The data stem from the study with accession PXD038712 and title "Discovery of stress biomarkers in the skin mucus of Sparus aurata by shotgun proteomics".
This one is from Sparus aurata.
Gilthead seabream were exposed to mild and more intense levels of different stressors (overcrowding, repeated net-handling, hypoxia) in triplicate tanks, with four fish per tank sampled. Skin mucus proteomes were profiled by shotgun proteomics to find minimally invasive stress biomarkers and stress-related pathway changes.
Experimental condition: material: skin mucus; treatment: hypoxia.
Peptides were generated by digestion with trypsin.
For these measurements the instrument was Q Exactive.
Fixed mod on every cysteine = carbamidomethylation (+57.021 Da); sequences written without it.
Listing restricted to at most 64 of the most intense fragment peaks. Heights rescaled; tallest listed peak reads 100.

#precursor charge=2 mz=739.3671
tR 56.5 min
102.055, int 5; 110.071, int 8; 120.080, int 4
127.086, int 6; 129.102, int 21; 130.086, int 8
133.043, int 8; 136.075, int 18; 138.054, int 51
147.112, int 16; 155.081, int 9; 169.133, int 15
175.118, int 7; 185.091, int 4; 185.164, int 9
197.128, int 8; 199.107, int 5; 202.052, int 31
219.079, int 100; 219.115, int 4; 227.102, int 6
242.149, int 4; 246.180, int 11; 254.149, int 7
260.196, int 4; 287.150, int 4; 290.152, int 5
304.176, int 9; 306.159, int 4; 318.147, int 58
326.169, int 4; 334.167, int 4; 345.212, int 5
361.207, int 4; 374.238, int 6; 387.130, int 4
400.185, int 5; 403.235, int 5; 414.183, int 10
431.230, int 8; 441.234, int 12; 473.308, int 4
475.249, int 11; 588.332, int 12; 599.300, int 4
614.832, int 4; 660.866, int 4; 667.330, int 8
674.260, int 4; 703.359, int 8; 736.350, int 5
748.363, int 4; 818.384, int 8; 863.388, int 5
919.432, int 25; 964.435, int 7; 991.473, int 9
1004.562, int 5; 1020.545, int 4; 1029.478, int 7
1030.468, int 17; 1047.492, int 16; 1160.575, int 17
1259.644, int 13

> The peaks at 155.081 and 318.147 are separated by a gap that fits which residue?
Delta = 163.066; match: tyrosine (Y) (residue mass 163.063).

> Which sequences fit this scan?
GPYLQEMAQRER
Certainty: 99%

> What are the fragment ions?
102.06 -> imm E, 127.09 -> a2, 136.08 -> imm Y, 155.08 -> b2, 175.12 -> y1, 290.15 -> a3, 318.15 -> b3, 403.24 -> a4, 431.23 -> b4, 588.33 -> y4, 919.43 -> y7, 1029.48 -> y8-H2O, 1030.47 -> y8-NH3, 1047.49 -> y8, 1160.58 -> y9

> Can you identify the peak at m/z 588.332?
Peak at m/z 588.332, assigned y4: the last 4 residues (QRER), charge 1+.